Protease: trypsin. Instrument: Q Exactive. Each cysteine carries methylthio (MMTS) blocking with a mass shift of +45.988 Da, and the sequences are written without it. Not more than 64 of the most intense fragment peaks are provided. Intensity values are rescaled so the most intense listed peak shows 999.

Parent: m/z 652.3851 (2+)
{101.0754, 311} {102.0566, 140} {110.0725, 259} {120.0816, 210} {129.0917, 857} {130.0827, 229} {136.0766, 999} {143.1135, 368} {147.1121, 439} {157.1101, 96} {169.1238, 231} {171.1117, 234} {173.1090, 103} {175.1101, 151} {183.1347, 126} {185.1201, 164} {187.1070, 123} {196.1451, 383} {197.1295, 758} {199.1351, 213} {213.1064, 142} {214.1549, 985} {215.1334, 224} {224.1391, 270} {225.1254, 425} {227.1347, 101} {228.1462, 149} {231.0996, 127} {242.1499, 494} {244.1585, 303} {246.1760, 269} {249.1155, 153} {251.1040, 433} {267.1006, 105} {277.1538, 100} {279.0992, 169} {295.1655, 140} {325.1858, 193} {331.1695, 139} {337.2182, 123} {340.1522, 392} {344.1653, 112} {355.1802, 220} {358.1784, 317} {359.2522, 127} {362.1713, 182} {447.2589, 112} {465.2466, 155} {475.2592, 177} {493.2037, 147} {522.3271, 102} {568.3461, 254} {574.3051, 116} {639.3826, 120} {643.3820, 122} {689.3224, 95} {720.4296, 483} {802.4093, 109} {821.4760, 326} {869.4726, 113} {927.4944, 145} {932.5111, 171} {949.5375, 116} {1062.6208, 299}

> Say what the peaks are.
- 147.11: y1 +K
- 522.33: y4 +YIV
- 720.43: y6 +PT
- 821.48: y7 +T
- 949.54: y8 +Q
- 1062.62: y9 +L
- 242.15: b2 +QI
- 932.51: y8-NH3
- 224.14: b2-H2O
- 225.13: b2-NH3
- 927.49: b8-H2O
- 214.15: a2
- 643.38: parent-H2O++
- 362.17: int(PTY)
- 136.08: imm(Y)

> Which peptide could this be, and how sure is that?
QILQTPTYIVK
P(correct): 0.99